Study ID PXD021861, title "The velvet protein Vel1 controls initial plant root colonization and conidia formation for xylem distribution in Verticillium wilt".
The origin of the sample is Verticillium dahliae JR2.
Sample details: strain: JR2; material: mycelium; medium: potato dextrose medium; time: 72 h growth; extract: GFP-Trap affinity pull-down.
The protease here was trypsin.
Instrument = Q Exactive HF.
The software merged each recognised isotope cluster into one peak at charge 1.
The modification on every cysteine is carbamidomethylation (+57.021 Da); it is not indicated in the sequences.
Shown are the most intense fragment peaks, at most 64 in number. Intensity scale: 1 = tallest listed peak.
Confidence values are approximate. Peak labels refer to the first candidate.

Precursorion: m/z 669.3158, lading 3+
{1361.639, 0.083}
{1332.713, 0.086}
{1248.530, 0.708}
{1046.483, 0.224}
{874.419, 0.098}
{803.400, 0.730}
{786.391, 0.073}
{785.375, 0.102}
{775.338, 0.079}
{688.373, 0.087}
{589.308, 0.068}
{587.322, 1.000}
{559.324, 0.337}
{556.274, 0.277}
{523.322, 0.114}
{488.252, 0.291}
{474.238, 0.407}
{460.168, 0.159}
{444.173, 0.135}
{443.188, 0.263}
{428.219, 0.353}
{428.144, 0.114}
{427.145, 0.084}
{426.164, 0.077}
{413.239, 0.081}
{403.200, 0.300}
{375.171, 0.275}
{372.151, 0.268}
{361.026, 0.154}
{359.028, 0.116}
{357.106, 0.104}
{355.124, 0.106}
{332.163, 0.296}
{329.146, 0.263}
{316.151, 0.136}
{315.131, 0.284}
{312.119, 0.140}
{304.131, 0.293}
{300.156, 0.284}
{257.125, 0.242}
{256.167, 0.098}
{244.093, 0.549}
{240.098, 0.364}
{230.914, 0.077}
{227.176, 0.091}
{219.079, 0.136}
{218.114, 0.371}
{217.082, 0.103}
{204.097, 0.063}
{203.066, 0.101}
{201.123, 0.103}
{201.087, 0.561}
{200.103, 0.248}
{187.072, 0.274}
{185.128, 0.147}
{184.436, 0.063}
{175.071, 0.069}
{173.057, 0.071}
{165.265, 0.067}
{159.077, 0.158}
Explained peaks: 218.114 [y2 +QA]; 256.167 [b3 +VGV]; 403.200 [b4 +M(ox)]; 474.238 [b5 +A]; 587.322 [b6 +I]; 688.373 [b7 +T]; 803.400 [b8 +D]; 874.419 [b9 +A]; 1046.483 [b11 +GD]; 1248.530 [b13 +SD]; 1361.639 [b14 +I]; 200.103 [y2-H2O]; 201.087 [y2-NH3]; 329.146 [y3-NH3]; 443.188 [y4-H2O]; 444.173 [y4-NH3]; 523.322 [b6-CH4SO]; 785.375 [b8-H2O]; 559.324 [a6]; 159.077 [int. DA-CO]; 173.057 [int. GD]; 175.071 [int. DS-CO]; 185.128 [int. AI]; 187.072 [int. DA]; 203.066 [int. DS]; 217.082 [int. TD]; 219.079 [int. M(ox)A]; 227.176 [int. IL]; 244.093 [int. DQ]; 257.125 [int. QQ]; 300.156 [int. LAD]; 304.131 [int. GVM(ox)]; 315.131 [int. ADQ]; 316.151 [int. SDI]; 332.163 [int. M(ox)AI]; 372.151 [int. DQQ]; 375.171 [int. GVM(ox)A]; 413.239 [int. DILA]
Top hit: VGVM(ox)AITDAGDSDILADQQA
Certainty: 0.99
Elemental formula: C82H136N22O34S
Theoretical neutral mass: 2004.9310 Da
Intensity explained: 77%
Bonds covered: 11 of 19
Measured neutral mass: 2004.926 Da